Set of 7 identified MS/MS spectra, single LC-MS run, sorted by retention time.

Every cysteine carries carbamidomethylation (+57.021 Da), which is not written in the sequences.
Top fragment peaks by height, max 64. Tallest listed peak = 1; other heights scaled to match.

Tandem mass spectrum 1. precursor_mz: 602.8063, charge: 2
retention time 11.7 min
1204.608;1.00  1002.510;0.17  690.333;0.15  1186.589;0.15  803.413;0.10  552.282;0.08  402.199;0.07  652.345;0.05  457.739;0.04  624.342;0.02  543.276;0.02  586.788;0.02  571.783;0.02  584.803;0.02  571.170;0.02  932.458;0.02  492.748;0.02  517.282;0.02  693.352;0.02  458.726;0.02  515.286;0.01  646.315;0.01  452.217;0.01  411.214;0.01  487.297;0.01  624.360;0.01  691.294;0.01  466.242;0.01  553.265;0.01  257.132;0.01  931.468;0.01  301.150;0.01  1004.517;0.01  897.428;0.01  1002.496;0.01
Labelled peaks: y3 +NYR 452.217 | y4 +T 553.265 | y5 +H 690.333 | y6 +I 803.413 | y7 +Q 931.468 | y7++ 466.242 | y8 +A 1002.510 | y9++ +T 552.282 | b4 402.199 | b5 +I 515.286 | b6 +H 652.345 | y8-H2O++ 492.748 | y9-H2O++ 543.276 | a6 624.342 | p 1204.608 | internal TAQ 301.150
First choice: TTAQIHTNYR [secure, 99%]

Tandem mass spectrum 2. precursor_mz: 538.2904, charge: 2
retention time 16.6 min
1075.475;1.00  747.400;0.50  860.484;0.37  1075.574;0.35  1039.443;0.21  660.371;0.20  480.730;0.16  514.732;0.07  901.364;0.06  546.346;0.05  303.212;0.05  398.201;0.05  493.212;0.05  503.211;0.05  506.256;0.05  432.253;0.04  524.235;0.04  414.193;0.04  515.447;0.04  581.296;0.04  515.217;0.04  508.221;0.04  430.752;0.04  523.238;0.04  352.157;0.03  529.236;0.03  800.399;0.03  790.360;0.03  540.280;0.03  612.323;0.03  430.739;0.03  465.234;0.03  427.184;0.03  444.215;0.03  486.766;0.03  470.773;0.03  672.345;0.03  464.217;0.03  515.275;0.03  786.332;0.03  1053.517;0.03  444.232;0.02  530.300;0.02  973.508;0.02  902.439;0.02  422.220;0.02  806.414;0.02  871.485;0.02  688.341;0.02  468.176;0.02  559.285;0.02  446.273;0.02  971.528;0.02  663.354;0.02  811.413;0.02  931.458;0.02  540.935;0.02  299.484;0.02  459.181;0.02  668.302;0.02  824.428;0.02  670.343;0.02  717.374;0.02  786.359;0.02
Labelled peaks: y2 +KR 303.212 | y3 +E 432.253 | y5 +DI 660.371 | y6 +S 747.400 | y7 +L 860.484 | y7++ 430.739 | y8-NH3 971.528 | b4-H2O 398.201 | p 1075.574
First choice: SQLSDIEKR [secure, 98%]

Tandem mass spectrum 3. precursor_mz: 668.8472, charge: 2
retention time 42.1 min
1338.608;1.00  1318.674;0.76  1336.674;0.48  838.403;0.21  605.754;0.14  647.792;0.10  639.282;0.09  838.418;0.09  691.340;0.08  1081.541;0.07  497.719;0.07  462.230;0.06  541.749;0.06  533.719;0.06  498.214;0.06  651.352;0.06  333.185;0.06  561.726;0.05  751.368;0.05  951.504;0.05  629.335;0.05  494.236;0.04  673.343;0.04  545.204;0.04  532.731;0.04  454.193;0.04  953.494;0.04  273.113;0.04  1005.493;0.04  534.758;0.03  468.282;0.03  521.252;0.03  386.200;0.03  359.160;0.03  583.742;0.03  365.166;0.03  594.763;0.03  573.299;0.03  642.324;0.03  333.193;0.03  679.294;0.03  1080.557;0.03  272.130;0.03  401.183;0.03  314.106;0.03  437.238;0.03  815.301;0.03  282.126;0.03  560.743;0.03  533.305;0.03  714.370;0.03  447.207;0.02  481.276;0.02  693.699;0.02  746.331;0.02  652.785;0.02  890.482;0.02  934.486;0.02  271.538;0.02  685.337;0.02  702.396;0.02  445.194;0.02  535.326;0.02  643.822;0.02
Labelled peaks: y2 +WK 333.193 | y3 +E 462.230 | y5 +TQ 691.340 | y6 +F 838.403 | y7 +L 951.504 | y8 +E 1080.557 | b3 +QKE 386.200 | y5-H2O 673.343 | b4-H2O 481.276 | b5-NH3 629.335 | b8-NH3++ 494.236
First choice: QKELFTQEWK [probable, 90%]

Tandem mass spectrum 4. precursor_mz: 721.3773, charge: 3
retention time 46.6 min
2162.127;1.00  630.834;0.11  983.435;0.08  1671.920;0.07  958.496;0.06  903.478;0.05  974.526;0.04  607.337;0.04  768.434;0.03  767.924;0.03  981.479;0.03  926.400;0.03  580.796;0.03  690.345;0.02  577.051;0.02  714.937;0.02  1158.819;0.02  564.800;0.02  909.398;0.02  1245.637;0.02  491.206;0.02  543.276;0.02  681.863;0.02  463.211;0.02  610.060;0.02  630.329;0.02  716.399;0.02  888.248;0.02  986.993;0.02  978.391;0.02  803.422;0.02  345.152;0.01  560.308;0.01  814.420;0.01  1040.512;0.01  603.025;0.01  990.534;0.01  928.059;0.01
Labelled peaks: y5 560.308 | y8 +TIE 903.478 | y14++ 767.924 | y15 +H 1671.920 | y17++ +EF 974.526 | b4 491.206 | b10++ 580.796 | b11++ +V 630.329 | y5-NH3 543.276 | p 2162.127
First choice: DVEFHGKPLHVTIEPNTTK [probable, 90%]

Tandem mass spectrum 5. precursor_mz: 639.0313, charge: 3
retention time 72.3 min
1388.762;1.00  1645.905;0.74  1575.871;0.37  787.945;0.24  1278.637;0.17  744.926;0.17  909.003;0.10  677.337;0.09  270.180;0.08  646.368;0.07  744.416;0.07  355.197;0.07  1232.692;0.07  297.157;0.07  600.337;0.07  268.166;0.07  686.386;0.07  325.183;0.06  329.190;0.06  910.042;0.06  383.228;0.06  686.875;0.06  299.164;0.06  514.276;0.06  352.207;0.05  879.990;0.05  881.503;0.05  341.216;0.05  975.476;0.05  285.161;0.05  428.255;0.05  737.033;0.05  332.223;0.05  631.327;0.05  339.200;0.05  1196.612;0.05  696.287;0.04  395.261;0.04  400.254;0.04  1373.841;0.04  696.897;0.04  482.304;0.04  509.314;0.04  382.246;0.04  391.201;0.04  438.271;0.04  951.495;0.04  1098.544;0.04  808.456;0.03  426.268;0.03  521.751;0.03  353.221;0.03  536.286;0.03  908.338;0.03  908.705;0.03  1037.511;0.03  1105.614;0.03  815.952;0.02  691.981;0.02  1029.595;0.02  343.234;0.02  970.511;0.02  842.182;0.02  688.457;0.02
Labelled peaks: y9 1105.614 | y11++ +VS 646.368 | y12 +P 1388.762 | y13++ +V 744.416 | y14++ +S 787.945 | y15 +A 1645.905 | y16++ +L 879.990 | b3 +VGL 270.180 | b4 +A 341.216 | b5 +S 428.255 | y4-NH3 514.276 | y5-NH3 677.337 | y12-NH3++ 686.386 | b6-H2O 509.314 | a5 400.254 | internal ASVP 355.197 | internal SVPV 383.228
First choice: VGLASVPVSLNAIYAERR [probable, 90%]

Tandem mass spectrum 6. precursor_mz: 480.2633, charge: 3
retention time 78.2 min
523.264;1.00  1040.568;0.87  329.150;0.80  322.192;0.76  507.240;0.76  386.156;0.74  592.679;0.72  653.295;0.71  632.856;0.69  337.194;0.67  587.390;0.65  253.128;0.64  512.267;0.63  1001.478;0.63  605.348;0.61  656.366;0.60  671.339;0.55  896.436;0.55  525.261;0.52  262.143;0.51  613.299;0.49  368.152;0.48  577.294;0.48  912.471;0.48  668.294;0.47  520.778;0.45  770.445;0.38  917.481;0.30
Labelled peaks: y2 +FR 322.192 | y4 +NS 523.264 | y7 +EIF 912.471 | y8 +K 1040.568 | y8++ 520.778 | b6 656.366 | y4-H2O++ 253.128 | y5-NH3 653.295 | y8-NH3++ 512.267
First choice: ADVLKEIFNSFR [probable, 90%]

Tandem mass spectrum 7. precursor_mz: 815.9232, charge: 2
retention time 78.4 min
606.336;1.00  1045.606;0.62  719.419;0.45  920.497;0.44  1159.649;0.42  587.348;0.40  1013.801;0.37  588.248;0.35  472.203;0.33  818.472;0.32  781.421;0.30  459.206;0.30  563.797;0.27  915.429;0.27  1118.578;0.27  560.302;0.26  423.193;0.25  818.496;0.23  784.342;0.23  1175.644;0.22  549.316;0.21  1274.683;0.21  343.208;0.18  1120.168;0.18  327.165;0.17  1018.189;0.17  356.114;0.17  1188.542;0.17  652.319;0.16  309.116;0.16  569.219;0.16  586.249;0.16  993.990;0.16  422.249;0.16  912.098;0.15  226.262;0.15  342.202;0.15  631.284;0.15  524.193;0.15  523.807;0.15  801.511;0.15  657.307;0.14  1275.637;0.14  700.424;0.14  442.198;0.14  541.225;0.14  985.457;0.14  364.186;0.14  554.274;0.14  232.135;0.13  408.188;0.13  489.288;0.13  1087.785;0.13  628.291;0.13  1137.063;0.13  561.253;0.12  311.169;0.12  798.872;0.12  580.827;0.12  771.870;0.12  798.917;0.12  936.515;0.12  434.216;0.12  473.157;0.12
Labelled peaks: y5 587.348 | y6 +I 700.424 | y9 +PFT 1045.606 | y10 +N 1159.649 | y11 +D 1274.683 | b4 472.203 | b5 +N 586.249 | b5-NH3 569.219
First choice: ENIDNPFTIVELAR [probable, 90%]

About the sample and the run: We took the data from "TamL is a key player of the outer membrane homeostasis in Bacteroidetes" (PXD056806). The sample material stems from Flavobacterium johnsoniae. The sample: medium: CYE medium. Digest: trypsin. The instrument in this experiment was timsTOF Pro.